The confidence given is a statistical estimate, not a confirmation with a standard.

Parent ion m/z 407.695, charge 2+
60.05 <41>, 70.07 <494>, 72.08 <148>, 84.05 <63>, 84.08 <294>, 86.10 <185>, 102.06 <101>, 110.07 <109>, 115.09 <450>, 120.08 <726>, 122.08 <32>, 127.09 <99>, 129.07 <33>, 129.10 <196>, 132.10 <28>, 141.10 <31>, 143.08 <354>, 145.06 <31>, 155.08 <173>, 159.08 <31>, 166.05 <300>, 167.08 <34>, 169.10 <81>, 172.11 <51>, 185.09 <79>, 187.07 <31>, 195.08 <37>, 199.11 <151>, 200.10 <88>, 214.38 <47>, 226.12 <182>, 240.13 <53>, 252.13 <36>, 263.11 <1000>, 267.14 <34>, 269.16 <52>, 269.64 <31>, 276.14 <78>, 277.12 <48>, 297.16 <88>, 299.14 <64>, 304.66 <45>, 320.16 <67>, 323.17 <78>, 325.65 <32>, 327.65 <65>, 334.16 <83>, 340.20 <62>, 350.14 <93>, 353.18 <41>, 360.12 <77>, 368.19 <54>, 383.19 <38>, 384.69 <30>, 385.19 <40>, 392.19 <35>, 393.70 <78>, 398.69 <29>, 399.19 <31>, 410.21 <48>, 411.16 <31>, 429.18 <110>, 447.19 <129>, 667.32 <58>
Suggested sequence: AAGPAPSPM[Oxidation]
Confidence: firm
Monoisotopic mass: 813.3691 Da
Bonds covered: 7 of 8
Protein: Cell division cycle protein 20 homolog (CDC20, Q12834)
Location: 35-43
Organism: Homo sapiens
Neutral mass: 813.375 Da
Annotated peaks:
  166.05 y1
  263.11 y2
  350.14 y3
  447.19 y4
  143.08 b2
  200.10 b3
  297.16 b4
  368.19 b5
  102.06 y1-CH4SO
  199.11 y2-CH4SO
  383.19 y4-CH4SO
  429.18 y4-H2O
  115.09 a2
  172.11 a3
  269.16 a4
  340.20 a5
  398.69 p-H2O²⁺
  127.09 int(GP-CO)
  129.07 int(AG)
  141.10 int(PA-CO)
  155.08 int(GP)
  167.08 int(PS-H2O)
  169.10 int(PA)
  185.09 int(PS)
  226.12 int(AGP)
  323.17 int(GPAP)
  353.18 int(PAPS)
  60.05 imm S
  70.07 imm P

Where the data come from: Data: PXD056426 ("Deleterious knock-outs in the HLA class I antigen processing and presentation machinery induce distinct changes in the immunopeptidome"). Sample source (organism): Homo sapiens. The sample: strain: HAP1; material: cultured cells; extract: HLA class I immunopeptides (W6/32 immunoprecipitation). The samples were not digested with a protease. The peptide ions were fragmented by HCD; the mass spectrometer was Q Exactive HF.